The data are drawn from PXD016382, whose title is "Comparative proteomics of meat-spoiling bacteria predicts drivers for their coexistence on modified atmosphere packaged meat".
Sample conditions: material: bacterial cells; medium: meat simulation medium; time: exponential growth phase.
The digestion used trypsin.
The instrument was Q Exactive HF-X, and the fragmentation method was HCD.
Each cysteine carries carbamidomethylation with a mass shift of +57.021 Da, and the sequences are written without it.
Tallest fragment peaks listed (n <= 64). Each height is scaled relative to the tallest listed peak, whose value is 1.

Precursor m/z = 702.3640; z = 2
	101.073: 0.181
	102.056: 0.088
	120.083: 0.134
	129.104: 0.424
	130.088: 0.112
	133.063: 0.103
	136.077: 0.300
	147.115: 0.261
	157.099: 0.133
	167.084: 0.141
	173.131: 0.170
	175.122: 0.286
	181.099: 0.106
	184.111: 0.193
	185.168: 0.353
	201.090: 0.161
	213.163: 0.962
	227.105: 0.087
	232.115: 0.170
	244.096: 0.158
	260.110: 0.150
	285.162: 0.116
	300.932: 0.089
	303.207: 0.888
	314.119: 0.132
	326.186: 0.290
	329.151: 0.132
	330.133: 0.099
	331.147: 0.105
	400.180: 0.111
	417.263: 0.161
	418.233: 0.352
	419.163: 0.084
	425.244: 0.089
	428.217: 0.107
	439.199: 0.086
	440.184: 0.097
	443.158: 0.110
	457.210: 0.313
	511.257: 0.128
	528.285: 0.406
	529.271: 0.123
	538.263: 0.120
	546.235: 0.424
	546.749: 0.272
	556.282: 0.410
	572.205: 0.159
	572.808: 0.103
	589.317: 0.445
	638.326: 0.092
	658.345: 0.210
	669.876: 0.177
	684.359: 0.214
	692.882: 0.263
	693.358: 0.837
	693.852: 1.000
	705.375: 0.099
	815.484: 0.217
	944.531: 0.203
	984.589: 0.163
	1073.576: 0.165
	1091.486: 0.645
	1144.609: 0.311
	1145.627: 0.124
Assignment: QMAEEILGDNKR
Conf.: confident, 99%
PTMs: none; Elemental formula: C57H98N18O21S; Calculated monoisotopic mass: 1402.6875 Da; Precursor error: +18.5 ppm; Bond coverage: 8 of 11; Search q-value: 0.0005; Precursor neutral mass: 1402.713 Da
Marked peaks:
y1 175.122
y3 417.263
y5 589.317
y7 815.484
y8 944.531
y9 1073.576
y10 1144.609
y10(2+) 572.808
y11(2+) 638.326
b2 260.110
b3 331.147
y9-H2O(2+) 528.285
b3-NH3 314.119
b4-NH3 443.158
b5-NH3 572.205
a1 101.073
a2 232.115
parent-H2O(2+) 693.358
parent-NH3(2+) 693.852
internal-AEE 330.133
imm(E) 102.056